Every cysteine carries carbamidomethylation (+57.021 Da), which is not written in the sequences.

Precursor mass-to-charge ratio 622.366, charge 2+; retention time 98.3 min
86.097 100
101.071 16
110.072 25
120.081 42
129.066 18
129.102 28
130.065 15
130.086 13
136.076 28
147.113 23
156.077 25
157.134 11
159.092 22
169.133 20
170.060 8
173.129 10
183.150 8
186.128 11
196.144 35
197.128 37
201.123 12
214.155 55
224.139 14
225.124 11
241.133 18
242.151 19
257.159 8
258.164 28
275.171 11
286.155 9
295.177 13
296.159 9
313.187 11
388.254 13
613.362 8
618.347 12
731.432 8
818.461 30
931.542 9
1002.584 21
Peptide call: QIALSLTELQK - 99%
Mods: none; Theoretical neutral mass: 1242.7184 Da; Observed mass: 1242.717 Da; Order taken from the database: Q1-I2, T7-E8
Annotated peaks: 147.113: y1, 275.171: y2, 388.254: y3, 618.347: y5, 731.432: y6, 818.461: y7, 931.542: y8, 1002.584: y9, 242.151: b2, 313.187: b3, 129.102: y1-H2O, 130.086: y1-NH3, 257.159: y2-H2O, 224.139: b2-H2O, 225.124: b2-NH3, 295.177: b3-H2O, 296.159: b3-NH3, 101.071: a1, 214.155: a2, 613.362: precursor-H2O++, 173.129: internal-LS-CO, 201.123: internal-LS, 86.097: imm(L/I)

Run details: Species: Glycine max. Recorded for this sample: material: leaf; setting: growth chamber, vermiculite; time: 28 days after planting. The proteins had been digested by trypsin. Instrument used: Q Exactive HF.